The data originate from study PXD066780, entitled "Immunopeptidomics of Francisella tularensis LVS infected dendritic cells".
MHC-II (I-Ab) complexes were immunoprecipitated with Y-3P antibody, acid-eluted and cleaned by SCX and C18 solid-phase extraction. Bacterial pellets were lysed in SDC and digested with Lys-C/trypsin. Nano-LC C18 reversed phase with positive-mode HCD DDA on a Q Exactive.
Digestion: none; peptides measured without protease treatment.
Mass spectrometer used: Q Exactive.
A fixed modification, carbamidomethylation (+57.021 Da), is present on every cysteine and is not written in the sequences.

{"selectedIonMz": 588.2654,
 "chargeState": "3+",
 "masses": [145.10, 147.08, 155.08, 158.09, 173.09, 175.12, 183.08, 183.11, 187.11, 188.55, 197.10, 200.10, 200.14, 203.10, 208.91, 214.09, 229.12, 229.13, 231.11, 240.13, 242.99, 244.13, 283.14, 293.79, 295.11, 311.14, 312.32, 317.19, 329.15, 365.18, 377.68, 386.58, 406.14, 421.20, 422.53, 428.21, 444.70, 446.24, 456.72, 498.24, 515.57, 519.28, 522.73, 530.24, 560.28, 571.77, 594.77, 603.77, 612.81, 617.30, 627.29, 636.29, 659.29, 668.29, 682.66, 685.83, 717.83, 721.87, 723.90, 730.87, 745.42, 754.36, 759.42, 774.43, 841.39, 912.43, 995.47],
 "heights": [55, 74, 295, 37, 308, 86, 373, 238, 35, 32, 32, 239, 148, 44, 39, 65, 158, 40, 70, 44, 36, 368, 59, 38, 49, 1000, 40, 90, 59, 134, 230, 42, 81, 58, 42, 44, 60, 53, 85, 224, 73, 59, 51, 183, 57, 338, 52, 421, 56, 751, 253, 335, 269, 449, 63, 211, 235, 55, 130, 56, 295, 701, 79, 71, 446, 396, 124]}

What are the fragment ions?
| m/z | ion |
|---|---|
| 311.14 | b3-18 |
| 617.30 | y6 |
| 754.36 | y7 |
| 668.29 | y12(2+) |
| 841.39 | y8 |
| 603.77 | y11(2+) |
| 912.43 | y9 |
| 183.08 | b2-18 |
| 571.77 | y11-64(2+) |
| 636.29 | y12-64(2+) |
| 173.09 | a2 |
| 659.29 | b12(2+) |
| 200.10 | AQ internal |
| 717.83 | y13(2+) |
| 377.68 | y7(2+) |
| 498.24 | y10-64(2+) |
| 685.83 | y13-64(2+) |
| 530.24 | y10(2+) |
| 229.12 | VE internal |
| 317.19 | y3 |
| 175.12 | y1 |
| 456.72 | y9(2+) |
| 329.15 | b3 |
| 421.20 | y8(2+) |
| 560.28 | y5 |
| 446.24 | y4 |
| 594.77 | y11-18(2+) |
| 295.11 | FM[+15.9949] internal |
| 428.21 | b4 |
| 229.13 | y2-17 |
| 158.09 | y1-17 |

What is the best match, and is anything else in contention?
EAQVEFM[+15.9949]ASHGNEAAR
Est. probability: 99%